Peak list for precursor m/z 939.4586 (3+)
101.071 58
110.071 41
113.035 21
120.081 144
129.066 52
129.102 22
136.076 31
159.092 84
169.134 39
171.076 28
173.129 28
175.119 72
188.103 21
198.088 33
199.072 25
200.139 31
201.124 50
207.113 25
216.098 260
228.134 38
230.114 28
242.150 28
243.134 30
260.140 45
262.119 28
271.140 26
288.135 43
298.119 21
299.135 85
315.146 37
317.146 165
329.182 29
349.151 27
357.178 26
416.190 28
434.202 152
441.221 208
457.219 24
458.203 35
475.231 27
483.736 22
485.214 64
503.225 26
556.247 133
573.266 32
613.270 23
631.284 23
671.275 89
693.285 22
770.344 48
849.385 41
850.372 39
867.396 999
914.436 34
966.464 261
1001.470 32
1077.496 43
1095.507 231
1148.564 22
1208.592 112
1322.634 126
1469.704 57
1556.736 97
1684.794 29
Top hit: TNTWQTSLSLQSFNLEVPVDDHER
Estimated probability: 0.99
PTMs: none
Elemental formula: C122H186N34O43
Monoisotopic mass: 2815.3413 Da
Matched intensity: 93%
Bonds covered: 17 of 23
Precursor neutral mass: 2815.354 Da
Termini: one end was not made by the enzyme
Identified fragments: 175.12 -> y1+ | 441.22 -> y3+ | 556.25 -> y4+ | 671.28 -> y5+ | 770.34 -> y6+ | 867.40 -> y7+ | 434.20 -> y7++ | 966.46 -> y8+ | 483.74 -> y8++ | 1095.51 -> y9+ | 1208.59 -> y10+ | 1322.63 -> y11+ | 1469.70 -> y12+ | 1556.74 -> y13+ | 1684.79 -> y14+ | 216.10 -> b2+ | 317.15 -> b3+ | 503.23 -> b4+ | 631.28 -> b5+ | 849.39 -> y7-H2O+ | 850.37 -> y7-NH3+ | 1077.50 -> y9-H2O+ | 1148.56 -> y20-H2O++ | 198.09 -> b2-H2O+ | 199.07 -> b2-NH3+ | 299.14 -> b3-H2O+ | 485.21 -> b4-H2O+ | 613.27 -> b5-H2O+ | 914.44 -> b8-H2O+ | 1001.47 -> b9-H2O+ | 188.10 -> a2+ | 475.23 -> a4+ | 173.13 -> internal-SL-CO | 200.14 -> internal-NL-CO | 201.12 -> internal-SL | 228.13 -> internal-NL | 230.11 -> internal-QT | 242.15 -> internal-LQ | 243.13 -> internal-LE | 260.14 -> internal-TW-CO | 262.12 -> internal-FN | 288.14 -> internal-TW | 315.15 -> internal-WQ | 329.18 -> internal-SLQ | 349.15 -> internal-SFN | 357.18 -> internal-NLE | 416.19 -> internal-TWQ | 693.29 -> internal-PVDDHE | 101.07 -> immonium Q | 110.07 -> immonium H | 120.08 -> immonium F | 159.09 -> immonium W

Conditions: The protease here was trypsin. Peptides were fragmented with HCD.